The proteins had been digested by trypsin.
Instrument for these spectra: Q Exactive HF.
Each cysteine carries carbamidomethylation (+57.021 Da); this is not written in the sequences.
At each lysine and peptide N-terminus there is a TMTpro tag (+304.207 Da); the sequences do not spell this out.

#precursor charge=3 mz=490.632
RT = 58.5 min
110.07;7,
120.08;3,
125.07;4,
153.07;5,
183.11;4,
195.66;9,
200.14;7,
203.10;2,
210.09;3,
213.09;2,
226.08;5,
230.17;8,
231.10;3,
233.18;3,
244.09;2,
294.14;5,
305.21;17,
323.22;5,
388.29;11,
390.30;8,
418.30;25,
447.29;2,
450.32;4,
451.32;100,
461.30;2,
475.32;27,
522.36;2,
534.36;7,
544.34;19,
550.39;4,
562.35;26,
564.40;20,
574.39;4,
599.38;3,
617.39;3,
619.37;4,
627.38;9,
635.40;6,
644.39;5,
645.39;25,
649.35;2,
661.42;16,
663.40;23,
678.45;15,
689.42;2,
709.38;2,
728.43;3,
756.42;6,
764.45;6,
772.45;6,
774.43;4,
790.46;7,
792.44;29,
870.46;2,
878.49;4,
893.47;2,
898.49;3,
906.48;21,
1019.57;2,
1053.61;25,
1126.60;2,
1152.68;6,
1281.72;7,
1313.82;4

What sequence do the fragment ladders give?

The precursor ion (m/z 490.632, charge 3+) has a neutral mass of 1468.874 Da.

Beginning at water plus a proton (19.018), read the y ions from the C-terminus:
y1 451.32: +432.30 = K(+304.21)
y2 564.40: +113.08 = L/I
y3 678.45: +114.05 = N
Last y -> MH+ (whole peptide): 791.43 = a stretch that the mass alone does not identify

The b ladder begins at 1.007 (a proton) and is read from the N-terminus:
b1 418.30: +417.29 = L/I with the terminal +304.21
b2 475.32: +57.02 = G
b3 562.35: +87.03 = S
b4 663.40: +101.05 = T
b5 792.44: +129.04 = E
b6 906.48: +114.04 = N
b7 1019.57: +113.09 = L/I
MH+ less water exceeds the last b ion by 432.30, corresponding to K(+304.21)

The peptide in the match is IGSTENLK, at 1468.875 Da by calculation. Caveat: nothing in these steps tells L from I.

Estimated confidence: 99%
Explained peaks: 451.32: y1, 564.40: y2, 678.45: y3, 418.30: b1, 475.32: b2, 562.35: b3, 663.40: b4, 792.44: b5, 906.48: b6, 1019.57: b7, 661.42: y3-17, 790.46: y4-17, 544.34: b3-18, 645.39: b4-18, 774.43: b5-18, 390.30: a1, 534.36: a3, 635.40: a4, 764.45: a5, 878.49: a6, 203.10: internal-TE-28, 213.09: internal-TE-18, 226.08: internal-EN-18, 231.10: internal-TE, 244.09: internal-EN, 305.21: whole tag